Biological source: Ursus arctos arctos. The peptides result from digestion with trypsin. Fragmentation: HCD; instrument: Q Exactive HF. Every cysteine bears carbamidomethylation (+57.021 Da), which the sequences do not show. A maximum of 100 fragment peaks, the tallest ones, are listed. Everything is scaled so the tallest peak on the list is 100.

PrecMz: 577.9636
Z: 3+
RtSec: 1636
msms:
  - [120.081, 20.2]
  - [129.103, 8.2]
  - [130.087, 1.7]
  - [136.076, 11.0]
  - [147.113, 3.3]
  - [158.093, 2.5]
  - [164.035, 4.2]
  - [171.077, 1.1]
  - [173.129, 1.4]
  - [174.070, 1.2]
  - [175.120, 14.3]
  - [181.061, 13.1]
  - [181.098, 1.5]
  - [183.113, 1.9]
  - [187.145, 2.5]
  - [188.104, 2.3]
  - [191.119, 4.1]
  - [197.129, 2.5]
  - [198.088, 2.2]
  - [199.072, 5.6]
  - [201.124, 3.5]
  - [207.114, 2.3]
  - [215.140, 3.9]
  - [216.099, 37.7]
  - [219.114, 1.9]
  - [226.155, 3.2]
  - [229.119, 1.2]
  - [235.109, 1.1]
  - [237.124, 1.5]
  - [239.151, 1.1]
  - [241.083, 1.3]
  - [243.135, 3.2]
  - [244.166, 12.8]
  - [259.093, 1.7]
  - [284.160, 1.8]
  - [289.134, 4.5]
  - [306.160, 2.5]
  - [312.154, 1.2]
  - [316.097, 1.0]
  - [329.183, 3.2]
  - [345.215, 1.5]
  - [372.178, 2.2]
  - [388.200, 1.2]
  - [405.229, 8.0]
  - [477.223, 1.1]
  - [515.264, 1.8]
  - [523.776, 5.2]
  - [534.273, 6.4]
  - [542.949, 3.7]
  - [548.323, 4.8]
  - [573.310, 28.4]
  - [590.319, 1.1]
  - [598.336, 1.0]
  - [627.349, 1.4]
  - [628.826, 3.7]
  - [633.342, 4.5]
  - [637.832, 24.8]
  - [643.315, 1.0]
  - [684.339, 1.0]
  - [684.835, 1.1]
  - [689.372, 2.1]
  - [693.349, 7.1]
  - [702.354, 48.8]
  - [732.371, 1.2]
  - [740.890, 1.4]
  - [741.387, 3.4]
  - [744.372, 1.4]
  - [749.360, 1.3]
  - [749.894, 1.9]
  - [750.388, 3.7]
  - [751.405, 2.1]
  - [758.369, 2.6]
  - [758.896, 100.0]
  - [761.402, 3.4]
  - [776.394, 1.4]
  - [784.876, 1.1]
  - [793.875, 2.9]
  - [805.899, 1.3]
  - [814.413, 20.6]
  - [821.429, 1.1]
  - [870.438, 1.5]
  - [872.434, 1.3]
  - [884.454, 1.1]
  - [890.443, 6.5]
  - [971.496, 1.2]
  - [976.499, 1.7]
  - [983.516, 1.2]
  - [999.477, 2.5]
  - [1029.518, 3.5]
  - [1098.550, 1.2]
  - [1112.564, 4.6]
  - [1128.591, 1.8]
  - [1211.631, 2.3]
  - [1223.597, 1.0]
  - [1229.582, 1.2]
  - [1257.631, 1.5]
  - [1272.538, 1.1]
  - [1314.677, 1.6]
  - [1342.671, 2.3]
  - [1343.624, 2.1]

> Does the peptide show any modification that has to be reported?
No, none.

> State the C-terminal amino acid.
R = arginine.

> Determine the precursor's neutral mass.
In daltons, 1730.869, from (m/z − 1.00728) × 3.

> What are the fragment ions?
y1+ +R	175.120
y2+ +M	306.160
y3+ +V	405.229
y4+ +E	534.273
y5+ +V	633.342
y6+ +Q	761.402
y7+ +E	890.443
y8++ +R	523.776
y9++ +V	573.310
y10++ +E	637.832
y11++ +E	702.354
y12++ +L	758.896
b2+ +SQ	216.099
b3+ +L	329.183
y1-NH3+	158.093
y2-NH3+	289.134
y3-NH3+	388.200
y6-NH3+	744.372
y7-H2O+	872.434
y8-NH3+	1029.518
y8-NH3++	515.264
y9-NH3+	1128.591
y10-NH3+	1257.631
y10-H2O++	628.826
y11-H2O++	693.349
y12-H2O++	749.894
y12-NH3++	750.388
y13-NH3++	814.413
b2-H2O+	198.088
b2-NH3+	199.072
b3-NH3+	312.154
a2+	188.104
internal EV-CO	201.124
internal LE-CO	215.140
internal EV	229.119
internal EE-H2O	241.083
internal LE	243.135
internal EE	259.093
internal LEE	372.178

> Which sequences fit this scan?
SQLEEVREQVEVMR
P(correct): 99%
Alternative assignments: none

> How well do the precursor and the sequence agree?
The error is +3.9 ppm, given a calculated m/z of 577.9613.

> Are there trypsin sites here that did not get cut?
It contains 1, located after R7.

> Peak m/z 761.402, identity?
That peak, m/z 761.402, is y6+: the last 6 residues (QVEVMR), charge 1+.